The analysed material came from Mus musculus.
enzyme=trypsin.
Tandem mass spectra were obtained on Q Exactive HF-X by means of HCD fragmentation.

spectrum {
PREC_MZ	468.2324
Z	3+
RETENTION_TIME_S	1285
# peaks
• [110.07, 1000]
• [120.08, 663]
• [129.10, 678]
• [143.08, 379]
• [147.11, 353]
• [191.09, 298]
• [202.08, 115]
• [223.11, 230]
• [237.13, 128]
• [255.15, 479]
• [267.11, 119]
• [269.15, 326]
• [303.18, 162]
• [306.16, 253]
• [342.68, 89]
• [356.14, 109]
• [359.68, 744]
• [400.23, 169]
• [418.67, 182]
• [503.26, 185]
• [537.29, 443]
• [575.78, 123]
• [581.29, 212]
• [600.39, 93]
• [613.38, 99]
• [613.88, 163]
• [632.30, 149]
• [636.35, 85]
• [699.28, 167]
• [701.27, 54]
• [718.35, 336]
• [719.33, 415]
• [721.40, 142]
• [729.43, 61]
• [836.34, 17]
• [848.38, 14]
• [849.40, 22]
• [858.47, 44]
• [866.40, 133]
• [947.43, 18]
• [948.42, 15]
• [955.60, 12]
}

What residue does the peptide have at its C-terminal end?
Residue: arginine (R).

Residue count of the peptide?
A total of 12 residues.

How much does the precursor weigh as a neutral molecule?
1401.675 Da = 3 × (m/z − 1.00728).

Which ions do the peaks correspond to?
- Imm-H, 110.07
- Imm-F, 120.08
- b_5 2+, 269.15
- y_2, 303.18
- b_6 2+, 342.68
- b_4, 400.23
- y_4, 503.26
- b_5, 537.29
- y_5, 632.30
- y_6, 719.33
- y_7-H2O, 848.38
- y_7, 866.40

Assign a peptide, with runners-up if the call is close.
1. GRSVHFSEAEQR (confident, 99%)